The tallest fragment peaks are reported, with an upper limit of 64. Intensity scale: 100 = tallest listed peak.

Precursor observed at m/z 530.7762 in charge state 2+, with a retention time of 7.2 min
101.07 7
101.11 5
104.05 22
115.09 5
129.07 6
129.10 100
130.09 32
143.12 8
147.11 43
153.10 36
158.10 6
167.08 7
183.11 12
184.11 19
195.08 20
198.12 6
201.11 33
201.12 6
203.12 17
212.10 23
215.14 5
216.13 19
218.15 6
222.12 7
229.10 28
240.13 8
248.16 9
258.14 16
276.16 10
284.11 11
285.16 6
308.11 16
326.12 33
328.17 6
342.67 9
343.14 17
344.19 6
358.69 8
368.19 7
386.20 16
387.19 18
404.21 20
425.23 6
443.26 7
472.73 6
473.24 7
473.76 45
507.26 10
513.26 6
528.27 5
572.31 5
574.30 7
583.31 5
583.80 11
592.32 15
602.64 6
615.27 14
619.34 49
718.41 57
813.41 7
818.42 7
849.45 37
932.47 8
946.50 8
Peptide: NPMVSKQEK
Assignment confidence: 99%
Lower-ranked matches: none in contention
Mods: none
Elemental formula: C44H77N13O15S
Theoretical neutral mass: 1059.5383 Da
Error: -0.4 ppm
Share of listed intensity explained: 70%
From protein: Surfeit locus protein 6 (Surf6, P70279)
Position in protein: 82-90
Ions assigned:
- 101.07: immonium Q
- 101.11: immonium K
- 104.05: immonium M
- 129.10: y1-H2O
- 130.09: y1-NH3
- 147.11: y1
- 184.11: a2
- 195.08: b2-NH3
- 198.12: int SK-H2O
- 201.11: int PM-CO
- 212.10: b2
- 216.13: int SK
- 229.10: int PM
- 258.14: y2-H2O
- 276.16: y2
- 326.12: b3-NH3
- 328.17: int PMV
- 343.14: b3
- 344.19: int SKQ
- 386.20: y3-H2O
- 387.19: y3-NH3
- 404.21: y3
- 425.23: y7(2+)
- 443.26: int VSKQ
- 473.24: int SKQE
- 473.76: y8(2+)
- 619.34: y5
- 718.41: y6
- 849.45: y7
- 946.50: y8

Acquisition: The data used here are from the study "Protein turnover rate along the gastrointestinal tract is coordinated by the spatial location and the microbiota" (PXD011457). Sample from Mus musculus. Sample details: fraction: SAX fraction pH 11. Digestion protease: trypsin. Fragmentation = HCD.